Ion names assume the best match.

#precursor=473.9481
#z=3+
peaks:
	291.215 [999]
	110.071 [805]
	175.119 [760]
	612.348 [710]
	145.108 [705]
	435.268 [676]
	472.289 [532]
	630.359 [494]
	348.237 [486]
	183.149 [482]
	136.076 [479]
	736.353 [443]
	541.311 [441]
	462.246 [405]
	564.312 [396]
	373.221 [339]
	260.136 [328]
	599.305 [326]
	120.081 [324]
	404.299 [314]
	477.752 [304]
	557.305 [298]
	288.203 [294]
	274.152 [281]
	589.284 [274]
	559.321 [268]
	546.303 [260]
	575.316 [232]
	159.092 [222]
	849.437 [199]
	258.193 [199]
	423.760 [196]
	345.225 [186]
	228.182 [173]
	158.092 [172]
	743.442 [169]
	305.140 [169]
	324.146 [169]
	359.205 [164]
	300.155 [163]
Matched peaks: y1 291.215, y2 348.237, y3 435.268, y4 564.312, b1 274.152, b2 373.221, b3 472.289, b4 559.321, b5 630.359, b6 743.442, y4-H2O 546.303, b4-H2O 541.311, b5-H2O 612.348, a2 345.225, tag ion 145.108
Ranking:
#1 (itraq4)-EVVSAIIESGK(itraq4) - 99%
Mods: an iTRAQ 4-plex tag on the N-terminus and an iTRAQ 4-plex tag on K11
Formula: C57[13C]6H110N14[15N]2O20
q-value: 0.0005
Source protein: LanC-like protein 2 (Lancl2, Q9JJK2)
Order taken from the database: none

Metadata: The sample was sourced from Mus musculus. The sample: material: sperm; itraq mix: Cmtm4 knockout and wild type. Proteins were digested with trypsin. MS used: Q Exactive.